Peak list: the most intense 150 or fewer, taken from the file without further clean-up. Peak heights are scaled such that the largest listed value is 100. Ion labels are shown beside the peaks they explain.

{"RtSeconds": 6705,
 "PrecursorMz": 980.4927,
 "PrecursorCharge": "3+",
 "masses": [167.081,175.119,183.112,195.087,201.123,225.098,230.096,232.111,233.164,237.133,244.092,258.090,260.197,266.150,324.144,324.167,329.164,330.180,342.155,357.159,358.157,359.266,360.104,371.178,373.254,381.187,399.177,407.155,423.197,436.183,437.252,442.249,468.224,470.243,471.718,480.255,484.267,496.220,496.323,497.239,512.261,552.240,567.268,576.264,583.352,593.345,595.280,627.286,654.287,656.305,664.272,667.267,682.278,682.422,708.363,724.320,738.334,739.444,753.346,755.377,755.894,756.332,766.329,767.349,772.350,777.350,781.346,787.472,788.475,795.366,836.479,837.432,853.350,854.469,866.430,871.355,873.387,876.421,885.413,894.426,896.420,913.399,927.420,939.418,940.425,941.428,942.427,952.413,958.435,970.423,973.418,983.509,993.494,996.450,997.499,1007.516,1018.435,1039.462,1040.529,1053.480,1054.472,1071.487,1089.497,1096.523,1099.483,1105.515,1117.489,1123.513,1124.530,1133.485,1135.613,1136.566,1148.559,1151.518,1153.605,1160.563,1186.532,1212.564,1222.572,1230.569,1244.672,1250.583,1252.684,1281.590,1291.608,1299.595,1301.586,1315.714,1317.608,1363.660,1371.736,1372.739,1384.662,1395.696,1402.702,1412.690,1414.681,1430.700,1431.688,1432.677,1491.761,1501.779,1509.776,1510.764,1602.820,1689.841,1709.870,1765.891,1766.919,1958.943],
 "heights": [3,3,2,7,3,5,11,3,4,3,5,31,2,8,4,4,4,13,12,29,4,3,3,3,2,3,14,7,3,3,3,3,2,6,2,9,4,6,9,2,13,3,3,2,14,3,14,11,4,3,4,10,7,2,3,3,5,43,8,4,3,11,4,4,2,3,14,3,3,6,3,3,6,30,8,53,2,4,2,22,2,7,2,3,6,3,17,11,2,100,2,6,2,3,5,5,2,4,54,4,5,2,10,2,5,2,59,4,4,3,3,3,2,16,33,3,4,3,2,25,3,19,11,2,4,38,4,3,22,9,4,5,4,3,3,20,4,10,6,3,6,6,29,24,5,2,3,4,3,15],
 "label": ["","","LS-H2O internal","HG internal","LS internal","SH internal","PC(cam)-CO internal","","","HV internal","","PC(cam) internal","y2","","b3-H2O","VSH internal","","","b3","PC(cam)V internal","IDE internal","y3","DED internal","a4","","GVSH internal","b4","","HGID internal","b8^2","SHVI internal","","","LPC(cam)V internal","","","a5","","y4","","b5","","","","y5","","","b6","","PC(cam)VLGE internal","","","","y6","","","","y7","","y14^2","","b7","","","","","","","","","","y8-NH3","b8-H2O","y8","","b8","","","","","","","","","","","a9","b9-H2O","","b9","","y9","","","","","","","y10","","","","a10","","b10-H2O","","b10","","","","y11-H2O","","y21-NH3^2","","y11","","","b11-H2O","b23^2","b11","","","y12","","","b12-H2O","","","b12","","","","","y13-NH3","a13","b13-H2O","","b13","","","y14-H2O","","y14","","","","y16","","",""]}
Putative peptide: GFHGIDEDVFLSLPC(cam)VLGEN(deam)GVSHVIK (99%)
Error: +0.9 ppm | Matched intensity: 65% | Observed mass: 2938.456 Da | Residues whose order the peaks leave open: G1-H3, P14-C15, I26-K27

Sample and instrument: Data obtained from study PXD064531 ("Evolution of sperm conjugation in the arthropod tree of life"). Digestion was done with trypsin. Recorded on Orbitrap Fusion Lumos.